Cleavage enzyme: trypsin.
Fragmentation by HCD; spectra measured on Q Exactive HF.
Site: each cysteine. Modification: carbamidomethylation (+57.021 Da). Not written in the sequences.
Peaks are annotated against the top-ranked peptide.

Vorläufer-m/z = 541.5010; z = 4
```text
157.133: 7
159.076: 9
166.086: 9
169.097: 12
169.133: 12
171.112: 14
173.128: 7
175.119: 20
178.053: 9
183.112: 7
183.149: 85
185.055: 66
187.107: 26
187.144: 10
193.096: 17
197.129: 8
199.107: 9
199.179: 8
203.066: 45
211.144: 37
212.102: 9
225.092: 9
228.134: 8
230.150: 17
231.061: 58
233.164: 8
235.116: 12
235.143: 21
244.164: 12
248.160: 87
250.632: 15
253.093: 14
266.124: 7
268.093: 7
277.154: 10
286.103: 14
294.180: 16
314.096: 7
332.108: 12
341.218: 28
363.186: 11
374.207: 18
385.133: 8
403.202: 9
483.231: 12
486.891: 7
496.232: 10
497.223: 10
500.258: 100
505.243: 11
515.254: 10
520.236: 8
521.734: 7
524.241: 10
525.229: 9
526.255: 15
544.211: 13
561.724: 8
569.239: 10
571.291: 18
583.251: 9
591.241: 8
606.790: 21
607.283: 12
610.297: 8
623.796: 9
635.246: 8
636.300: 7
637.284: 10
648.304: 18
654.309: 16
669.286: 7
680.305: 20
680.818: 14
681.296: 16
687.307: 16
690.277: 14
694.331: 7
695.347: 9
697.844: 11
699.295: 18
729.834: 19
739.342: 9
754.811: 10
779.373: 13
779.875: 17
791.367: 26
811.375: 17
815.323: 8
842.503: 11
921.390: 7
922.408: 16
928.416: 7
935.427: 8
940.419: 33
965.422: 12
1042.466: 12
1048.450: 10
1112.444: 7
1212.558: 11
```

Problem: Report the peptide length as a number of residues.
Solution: 18 residues.

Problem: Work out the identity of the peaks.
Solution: 248.160 is y2, 363.186 is y3, 526.255 is y4, 654.309 is y5, 791.367 is y6, 928.416 is y7, 1042.466 is y8, 521.734 is y8^2+, 1212.558 is y10, 606.790 is y10^2+, 680.305 is y11^2+, 729.834 is y12^2+, 486.891 is y12^3+, 811.375 is y13^2+, 231.061 is b2, 332.108 is b3, 230.150 is y2-H2O, 636.300 is y5-H2O, 637.284 is y5-NH3, 648.304 is y11-CH4SO^2+, 697.844 is y12-CH4SO^2+, 779.373 is y13-CH4SO^2+, 314.096 is b3-H2O, 524.241 is b5-H2O, 687.307 is b6-H2O, 203.066 is a2, 374.207 is PIY internal, 544.211 is HQYD internal, 779.875 is y13-CH4SO^2+ isotope

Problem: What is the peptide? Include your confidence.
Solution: DDTPIYVM(ox)GINHHQYDTK
Certainty: 99%
Other possibilities: none